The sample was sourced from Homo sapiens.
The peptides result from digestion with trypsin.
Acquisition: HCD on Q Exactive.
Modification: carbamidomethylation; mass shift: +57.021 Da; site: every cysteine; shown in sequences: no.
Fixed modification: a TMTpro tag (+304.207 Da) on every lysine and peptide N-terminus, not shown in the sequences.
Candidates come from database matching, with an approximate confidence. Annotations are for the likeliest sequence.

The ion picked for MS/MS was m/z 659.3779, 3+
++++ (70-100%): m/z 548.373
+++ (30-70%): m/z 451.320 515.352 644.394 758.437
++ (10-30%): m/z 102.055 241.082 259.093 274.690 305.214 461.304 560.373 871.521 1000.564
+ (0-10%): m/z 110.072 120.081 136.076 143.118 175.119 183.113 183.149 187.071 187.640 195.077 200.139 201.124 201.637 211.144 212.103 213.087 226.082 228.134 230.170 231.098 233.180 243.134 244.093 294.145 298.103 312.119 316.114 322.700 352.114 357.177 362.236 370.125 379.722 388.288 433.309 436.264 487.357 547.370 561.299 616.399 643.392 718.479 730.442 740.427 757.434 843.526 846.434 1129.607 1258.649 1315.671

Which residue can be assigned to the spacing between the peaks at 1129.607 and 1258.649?
It works out to 129.042, which fits glutamate (E) (residue mass 129.043).

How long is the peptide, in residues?
12 residues in total.

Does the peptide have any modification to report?
Nope.

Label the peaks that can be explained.
- y1+ +K, 451.320
- y2+ +P, 548.373
- y2++, 274.690
- y4+ +GL, 718.479
- b2+ +PL, 515.352
- b3+ +E, 644.394
- b4+ +N, 758.437
- b5+ +L, 871.521
- b6+ +E, 1000.564
- b7+ +E, 1129.607
- b8+ +E, 1258.649
- b9+ +G, 1315.671
- y1-H2O+, 433.309
- b4-H2O+, 740.427
- a2+, 487.357
- a3+, 616.399
- a4+, 730.442
- a5+, 843.526
- internal LP-CO, 183.149
- internal EG, 187.071
- internal NL-CO, 200.139
- internal LP, 211.144
- internal EN-H2O, 226.082
- internal NL, 228.134
- internal EE-CO, 231.098
- internal EE-H2O, 241.082
- internal LE, 243.134
- internal EN, 244.093
- internal EE, 259.093
- internal EEG-H2O, 298.103
- internal EEG, 316.114
- internal LEN, 357.177
- imm E, 102.055
- cleaved tag, 305.214

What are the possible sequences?
PLENLEEEGLPK
Match probability: 99%

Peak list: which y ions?
y1, y2 and y4.

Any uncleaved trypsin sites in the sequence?
None present.

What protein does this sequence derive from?
26S proteasome non-ATPase regulatory subunit 6 (PSMD6, Q15008), residues 2 to 13.

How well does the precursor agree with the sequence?
The calculated value is m/z 659.3780, and the resulting error is -0.2 ppm.